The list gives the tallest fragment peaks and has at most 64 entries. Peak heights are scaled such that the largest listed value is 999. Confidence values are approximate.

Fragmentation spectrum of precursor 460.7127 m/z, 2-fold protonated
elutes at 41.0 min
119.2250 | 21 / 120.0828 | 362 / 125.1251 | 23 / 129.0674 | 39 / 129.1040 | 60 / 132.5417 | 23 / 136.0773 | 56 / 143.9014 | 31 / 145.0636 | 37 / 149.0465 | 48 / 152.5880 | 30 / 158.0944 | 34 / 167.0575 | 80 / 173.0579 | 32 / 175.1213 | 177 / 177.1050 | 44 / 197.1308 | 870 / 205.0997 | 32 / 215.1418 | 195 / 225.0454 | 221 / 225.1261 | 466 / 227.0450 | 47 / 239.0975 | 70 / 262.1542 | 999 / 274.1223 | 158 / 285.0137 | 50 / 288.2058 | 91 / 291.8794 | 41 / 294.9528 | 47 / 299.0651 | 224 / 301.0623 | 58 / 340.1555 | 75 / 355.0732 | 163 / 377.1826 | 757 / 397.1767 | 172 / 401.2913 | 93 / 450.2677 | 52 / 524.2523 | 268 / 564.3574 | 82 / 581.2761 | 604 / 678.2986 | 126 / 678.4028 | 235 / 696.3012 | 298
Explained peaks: 175.1213: y1+ +R; 262.1542: y2+ +S; 377.1826: y3+ +D; 524.2523: y4+ +F; 581.2761: y5+ +G; 696.3012: y6+ +D; 225.1261: b2+ +[-17.0265]-QL; 340.1555: b3+ +D; 397.1767: b4+ +G; 158.0944: y1-NH3+; 678.2986: y6-H2O+; 197.1308: a2+; 145.0636: int(DG-CO); 173.0579: int(DG); 177.1050: int(GF-CO); 205.0997: int(GF); 120.0828: immonium F
ID: [-17.0265]-QLDGFDSR (0.99)
Modifications: cyclisation to pyroglutamate on the N-terminus; Calculated mass: 919.4036 Da; Precursor mass error: +7.9 ppm; Intensity explained: 70%; Species: Homo sapiens; Residues the ladder does not order: Q1-L2

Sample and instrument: Biological source: Homo sapiens. Peptide fragmentation: HCD.